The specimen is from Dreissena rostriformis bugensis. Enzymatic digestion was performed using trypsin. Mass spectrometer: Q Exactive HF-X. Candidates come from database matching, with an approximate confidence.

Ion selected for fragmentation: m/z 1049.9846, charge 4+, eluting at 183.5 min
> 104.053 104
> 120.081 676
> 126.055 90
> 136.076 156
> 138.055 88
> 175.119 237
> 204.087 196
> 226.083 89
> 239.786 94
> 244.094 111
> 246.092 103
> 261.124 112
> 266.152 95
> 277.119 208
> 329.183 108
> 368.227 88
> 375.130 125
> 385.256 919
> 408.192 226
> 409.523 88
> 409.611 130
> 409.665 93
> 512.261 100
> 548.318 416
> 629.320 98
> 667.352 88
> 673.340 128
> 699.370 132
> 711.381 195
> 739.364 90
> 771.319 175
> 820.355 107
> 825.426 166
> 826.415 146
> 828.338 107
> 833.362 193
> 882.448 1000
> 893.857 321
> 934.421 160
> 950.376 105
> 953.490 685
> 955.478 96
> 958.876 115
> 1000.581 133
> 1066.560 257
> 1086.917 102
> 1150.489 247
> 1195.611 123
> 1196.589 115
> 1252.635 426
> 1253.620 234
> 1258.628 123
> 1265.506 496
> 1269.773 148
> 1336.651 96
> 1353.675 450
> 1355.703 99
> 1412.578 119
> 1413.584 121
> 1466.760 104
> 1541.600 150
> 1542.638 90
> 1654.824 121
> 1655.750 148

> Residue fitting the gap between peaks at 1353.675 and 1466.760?
The residue mass of leucine or isoleucine (L/I) is 113.084, which matches the gap of 113.085.

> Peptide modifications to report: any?
Yes, list carbamidomethylation on C7.

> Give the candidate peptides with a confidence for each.
YPFPPAC(+57.02)TSEDFENMEADSVAALSTLTGELAGNYYPLR - 99%

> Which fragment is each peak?
175.12 (y1); 385.26 (y3); 548.32 (y4); 711.38 (y5); 825.43 (y6); 882.45 (y7); 953.49 (y8); 1066.56 (y9); 1195.61 (y10); 1252.64 (y11); 1353.68 (y12); 1466.76 (y13); 1654.82 (y15); 261.12 (b2); 408.19 (b3); 673.34 (b6); 833.36 (b7); 934.42 (b8); 1150.49 (b10); 1265.51 (b11); 1412.58 (b12); 1541.60 (b13); 368.23 (y3-NH3); 266.15 (y4-NH3^2); 1336.65 (y12-NH3); 226.08 (int. EN-H2O); 244.09 (int. EN); 246.09 (int. NM); 277.12 (int. FE); 329.18 (int. SVAA); 375.13 (int. ENM); 104.05 (immonium M); 120.08 (immonium F); 136.08 (immonium Y); 1413.58 (b12 13C)

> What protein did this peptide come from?
Arginine kinase (DPMN_045310, A0A9D4I1A3, Dreissena polymorpha), residues 540 to 577.